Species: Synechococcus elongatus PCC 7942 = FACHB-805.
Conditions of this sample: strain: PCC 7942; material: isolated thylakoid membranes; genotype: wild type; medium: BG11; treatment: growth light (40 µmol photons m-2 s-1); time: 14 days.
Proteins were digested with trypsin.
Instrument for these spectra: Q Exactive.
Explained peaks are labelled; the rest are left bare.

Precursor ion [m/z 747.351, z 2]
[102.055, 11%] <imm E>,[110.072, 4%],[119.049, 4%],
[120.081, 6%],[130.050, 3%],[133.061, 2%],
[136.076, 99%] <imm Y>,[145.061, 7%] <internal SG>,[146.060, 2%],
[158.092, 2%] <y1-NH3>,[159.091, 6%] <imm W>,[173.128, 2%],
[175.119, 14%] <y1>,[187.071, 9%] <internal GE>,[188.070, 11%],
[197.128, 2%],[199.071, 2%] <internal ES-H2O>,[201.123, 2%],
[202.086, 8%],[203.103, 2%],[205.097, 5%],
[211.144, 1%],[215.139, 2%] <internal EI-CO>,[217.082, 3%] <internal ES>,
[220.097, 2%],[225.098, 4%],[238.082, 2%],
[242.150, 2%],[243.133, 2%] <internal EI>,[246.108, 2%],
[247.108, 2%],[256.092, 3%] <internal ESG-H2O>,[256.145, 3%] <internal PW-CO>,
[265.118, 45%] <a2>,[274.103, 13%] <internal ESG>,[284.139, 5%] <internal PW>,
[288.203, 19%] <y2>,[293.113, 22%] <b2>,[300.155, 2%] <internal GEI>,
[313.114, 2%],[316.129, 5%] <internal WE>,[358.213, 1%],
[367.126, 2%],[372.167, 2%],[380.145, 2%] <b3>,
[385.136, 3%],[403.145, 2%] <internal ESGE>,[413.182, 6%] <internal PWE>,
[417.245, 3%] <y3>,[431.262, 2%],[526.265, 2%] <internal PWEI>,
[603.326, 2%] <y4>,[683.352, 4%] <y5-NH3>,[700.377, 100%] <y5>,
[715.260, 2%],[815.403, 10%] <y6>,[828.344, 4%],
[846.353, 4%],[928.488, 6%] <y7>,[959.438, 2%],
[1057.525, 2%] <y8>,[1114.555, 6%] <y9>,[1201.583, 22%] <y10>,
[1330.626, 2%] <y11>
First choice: YESGEIDPWEIR
Certainty: 99%
Chemical formula: C67H96N16O23
Calculated monoisotopic mass: 1492.6834 Da
Cleavages seen: 11 of 11
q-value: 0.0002
Precursor neutral mass: 1492.687 Da
Order not shown by the fragments: none